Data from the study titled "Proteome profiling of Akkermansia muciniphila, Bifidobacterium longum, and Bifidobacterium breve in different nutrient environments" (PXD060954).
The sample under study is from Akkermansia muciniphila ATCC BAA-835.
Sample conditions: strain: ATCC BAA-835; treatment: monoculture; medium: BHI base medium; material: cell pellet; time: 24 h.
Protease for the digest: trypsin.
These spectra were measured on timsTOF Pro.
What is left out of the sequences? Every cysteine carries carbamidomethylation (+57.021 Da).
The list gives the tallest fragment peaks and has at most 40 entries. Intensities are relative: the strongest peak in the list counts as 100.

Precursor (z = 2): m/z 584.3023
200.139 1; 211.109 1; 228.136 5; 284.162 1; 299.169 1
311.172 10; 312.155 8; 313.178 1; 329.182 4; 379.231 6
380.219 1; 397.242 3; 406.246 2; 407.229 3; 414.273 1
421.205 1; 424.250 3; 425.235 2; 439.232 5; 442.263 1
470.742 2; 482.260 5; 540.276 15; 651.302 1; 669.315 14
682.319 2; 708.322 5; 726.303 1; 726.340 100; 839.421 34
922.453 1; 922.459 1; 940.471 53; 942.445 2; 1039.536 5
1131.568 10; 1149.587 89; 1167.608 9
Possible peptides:
  QVTLGETTYR | 0.99
Modified residues: none; Elemental formula: C50H82N14O18; Error: -2.7 ppm; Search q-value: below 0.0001; Order not shown by the fragments: T8-R10
Peak assignments: 439.23 -> y3 | 540.28 -> y4 | 669.32 -> y5 | 726.34 -> y6 | 839.42 -> y7 | 940.47 -> y8 | 470.74 -> y8 2+ | 1039.54 -> y9 | 228.14 -> b2 | 329.18 -> b3 | 442.26 -> b4 | 651.30 -> y5-H2O | 708.32 -> y6-H2O | 922.46 -> y8-H2O | 211.11 -> b2-NH3 | 311.17 -> b3-H2O | 312.16 -> b3-NH3 | 424.25 -> b4-H2O | 425.24 -> b4-NH3 | 482.26 -> b5-NH3 | 200.14 -> a2 | 414.27 -> a4